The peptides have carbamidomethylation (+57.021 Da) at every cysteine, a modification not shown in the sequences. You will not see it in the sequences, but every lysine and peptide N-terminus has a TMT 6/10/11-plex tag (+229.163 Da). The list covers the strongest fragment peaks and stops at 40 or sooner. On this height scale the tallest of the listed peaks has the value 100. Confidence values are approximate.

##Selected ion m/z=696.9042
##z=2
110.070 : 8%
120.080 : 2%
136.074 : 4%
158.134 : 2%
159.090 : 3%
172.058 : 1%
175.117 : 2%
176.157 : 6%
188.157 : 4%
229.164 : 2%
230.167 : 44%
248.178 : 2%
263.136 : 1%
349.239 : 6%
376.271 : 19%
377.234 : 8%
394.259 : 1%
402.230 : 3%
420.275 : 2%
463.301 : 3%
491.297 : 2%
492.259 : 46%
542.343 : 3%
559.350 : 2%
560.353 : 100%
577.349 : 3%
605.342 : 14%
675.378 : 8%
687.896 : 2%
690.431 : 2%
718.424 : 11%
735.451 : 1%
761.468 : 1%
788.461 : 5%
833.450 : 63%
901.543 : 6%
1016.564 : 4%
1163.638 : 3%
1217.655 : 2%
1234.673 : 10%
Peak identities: y1 +K = 376.271, y2 +S = 463.301, y3 +P = 560.353, y4 +D = 675.378, y5 +L = 788.461, y6 +I = 901.543, y7 +D = 1016.564, b1 +F = 377.234, b2 +D = 492.259, b3 +I = 605.342, b4 +L = 718.424, b5 +D = 833.450, y3-18 = 542.343, a1 = 349.239, a3 = 577.349, a4 = 690.431, precursor-18^2 = 687.896, Imm-F = 120.080, tag ion = 230.167
Sequence: FDILDPSK (prob. 99%)
Chemical formula: C59[13C]8H107N11[15N]2O18 | Theoretical neutral mass: 1391.8066 Da | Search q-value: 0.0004 | Species: Nematostella vectensis | Precursor neutral mass: 1391.794 Da

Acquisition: The analysed material came from Nematostella vectensis. Experimental condition: material: decellularized mesoglea (extracellular matrix). The protease used was trypsin. Run on Q Exactive.